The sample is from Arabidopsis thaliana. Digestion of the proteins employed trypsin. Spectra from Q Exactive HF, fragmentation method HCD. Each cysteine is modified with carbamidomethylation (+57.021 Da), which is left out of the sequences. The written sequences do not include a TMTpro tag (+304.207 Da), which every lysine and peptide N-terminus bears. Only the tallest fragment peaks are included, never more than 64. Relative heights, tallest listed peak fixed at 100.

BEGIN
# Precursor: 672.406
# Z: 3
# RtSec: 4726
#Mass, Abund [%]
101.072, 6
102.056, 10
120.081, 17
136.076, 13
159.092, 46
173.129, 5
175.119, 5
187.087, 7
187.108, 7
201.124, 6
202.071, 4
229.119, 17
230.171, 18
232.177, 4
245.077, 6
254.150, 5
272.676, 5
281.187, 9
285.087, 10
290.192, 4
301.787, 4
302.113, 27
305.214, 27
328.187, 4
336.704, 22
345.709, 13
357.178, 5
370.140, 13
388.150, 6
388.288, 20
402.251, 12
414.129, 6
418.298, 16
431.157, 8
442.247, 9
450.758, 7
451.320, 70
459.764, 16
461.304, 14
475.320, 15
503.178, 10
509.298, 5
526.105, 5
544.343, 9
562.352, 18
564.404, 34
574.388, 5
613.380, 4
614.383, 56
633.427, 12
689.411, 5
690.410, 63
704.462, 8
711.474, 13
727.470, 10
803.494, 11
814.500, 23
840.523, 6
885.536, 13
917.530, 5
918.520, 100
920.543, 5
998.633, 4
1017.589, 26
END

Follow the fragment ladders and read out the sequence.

Precursor m/z = 672.406, charge = 3+, neutral mass = 2014.196 Da.

y series (read from the C-terminus; start 19.018, water plus a proton):
y2 614.383: +595.365 = a gap that fits K(+304.21) + Y (order open)
y3 727.470: +113.087 = L/I
y4 814.500: +87.030 = S
y5 885.536: +71.036 = A
Step from the last y ion to MH+: 1129.67 = an unresolved gap

Beginning at a proton (1.007), read the b ions from the N-terminus:
b1 418.298: +417.291 = L/I with the terminal +304.21
b2 475.320: +57.022 = G
b3 562.352: +87.032 = S
b4 690.410: +128.058 = Q
b5 803.494: +113.084 = L/I
b6 918.520: +115.026 = D
b7 1017.589: +99.069 = V

From b 1017.589, y 885.536 and the neutral mass: 113.09 = L/I

Sequence with mass gaps: LGSQLDVLASL<595.365>. I and L are not distinguished.

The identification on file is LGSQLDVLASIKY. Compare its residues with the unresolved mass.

- K[TMTpro]Y: calculated 595.365, observed 595.365
Total: 2014.196 Da calculated, 2014.196 Da from the precursor.

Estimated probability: 0.99
Fragment ions:
y2	614.383
y3	727.470
y4	814.500
y5	885.536
b1	418.298
b2	475.320
b3	562.352
b4	690.410
b5	803.494
b6	918.520
b7	1017.589
b3-H2O	544.343
LDV internal	328.187
QLD internal	357.178
SIK internal	633.427
ASIK internal	704.462
imm Q	101.072
imm Y	136.076
whole tag	305.214